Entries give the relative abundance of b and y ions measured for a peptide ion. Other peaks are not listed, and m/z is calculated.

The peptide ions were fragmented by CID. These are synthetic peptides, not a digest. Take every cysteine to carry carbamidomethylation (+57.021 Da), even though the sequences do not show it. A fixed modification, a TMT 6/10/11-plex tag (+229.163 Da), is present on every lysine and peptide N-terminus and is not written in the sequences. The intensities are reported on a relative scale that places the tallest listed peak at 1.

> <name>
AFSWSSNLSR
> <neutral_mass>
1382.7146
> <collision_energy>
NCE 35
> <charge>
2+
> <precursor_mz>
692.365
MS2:
262.1510 [0.06] (y2)
288.6586 [0.01] (y5^2)
301.2073 [0.82] (b1)
375.2350 [0.07] (y3)
425.2143 [0.01] (y7^2)
448.2757 [0.66] (b2)
489.2780 [0.12] (y4)
535.3077 [0.64] (b3)
542.2645 [0.05] (y9^2)
576.3100 [0.28] (y5)
663.3420 [0.53] (y6)
721.3871 [0.51] (b4)
808.4191 [0.49] (b5)
849.4213 [0.49] (y7)
895.4511 [0.27] (b6)
936.4534 [1.00] (y8)
1009.4941 [0.64] (b7)
1083.5217 [0.94] (y9)
1122.5781 [0.42] (b8)
1209.6101 [0.40] (b9)
$$$$

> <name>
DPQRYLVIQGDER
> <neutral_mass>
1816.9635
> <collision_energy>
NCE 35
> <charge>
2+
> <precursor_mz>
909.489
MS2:
304.1616 [0.09] (y2)
345.1971 [0.03] (b1)
737.3940 [1.00] (y12^2)
757.9119 [0.02] (b11^2)
822.4332 [0.01] (b12^2)
1092.5684 [0.02] (y9)
1473.7809 [0.01] (y12)
1514.8164 [0.11] (b11)
1643.8590 [0.01] (b12)
$$$$

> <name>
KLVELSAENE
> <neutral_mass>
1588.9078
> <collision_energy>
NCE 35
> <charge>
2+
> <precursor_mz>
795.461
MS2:
262.1034 [0.02] (y2)
521.3572 [0.22] (b5^2)
549.2151 [0.01] (y5)
564.8733 [0.23] (b6^2)
587.4281 [0.09] (b1)
600.3918 [0.26] (b7^2)
662.2991 [0.02] (y6)
664.9131 [0.56] (b8^2)
700.5121 [0.09] (b2)
721.9346 [1.00] (b9^2)
799.5806 [0.04] (b3)
928.6232 [0.14] (b4)
1041.7073 [0.13] (b5)
1128.7393 [0.08] (b6)
1199.7764 [0.06] (b7)
1328.8190 [0.07] (b8)
$$$$